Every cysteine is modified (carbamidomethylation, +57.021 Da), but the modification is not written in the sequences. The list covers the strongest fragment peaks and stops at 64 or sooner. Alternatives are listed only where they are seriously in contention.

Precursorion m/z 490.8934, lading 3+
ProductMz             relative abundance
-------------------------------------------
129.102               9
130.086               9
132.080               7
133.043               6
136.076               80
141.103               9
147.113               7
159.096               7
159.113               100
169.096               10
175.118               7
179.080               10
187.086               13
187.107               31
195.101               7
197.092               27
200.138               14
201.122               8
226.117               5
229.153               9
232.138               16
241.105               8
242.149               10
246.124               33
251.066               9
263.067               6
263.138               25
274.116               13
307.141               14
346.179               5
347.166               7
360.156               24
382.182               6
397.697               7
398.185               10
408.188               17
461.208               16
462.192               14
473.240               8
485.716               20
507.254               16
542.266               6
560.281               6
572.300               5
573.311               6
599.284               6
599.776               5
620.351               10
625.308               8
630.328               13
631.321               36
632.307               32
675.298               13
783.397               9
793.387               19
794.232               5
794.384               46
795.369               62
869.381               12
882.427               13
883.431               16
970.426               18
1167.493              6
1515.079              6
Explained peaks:
y1 +R 175.12
y5 560.28
y6 +D 675.30
y8 +GH 869.38
y9 +T 970.43
y9^2 485.72
y10^2 +I 542.27
y11^2 +N 599.28
b2 +SW 274.12
b11 1167.49
a2 246.12
First choice: SWNITGHDANAER
ID confidence: 90%
PTMs: none
Formula: C61H91N21O22
Theoretical neutral mass: 1469.6648 Da
Cleavages seen: 8 of 12
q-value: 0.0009
Source protein: Superoxide dismutase [Cu-Zn] (sodC, Q877B5)
Location: 32-44
Species: Aspergillus oryzae
Neutral mass: 1469.658 Da
Cleavage: one end was not made by the enzyme
Residues whose order the peaks leave open: S1-W2, G6-H7, A9-A11

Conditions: The study covers Lathyrus oleraceus and Aspergillus oryzae RIB40. The sample: material: aqueous extract of colonized pea; time: 7 days; medium: whole yellow pea (solid-state fermentation). The proteins had been digested by trypsin. The data come from Orbitrap Exploris 480.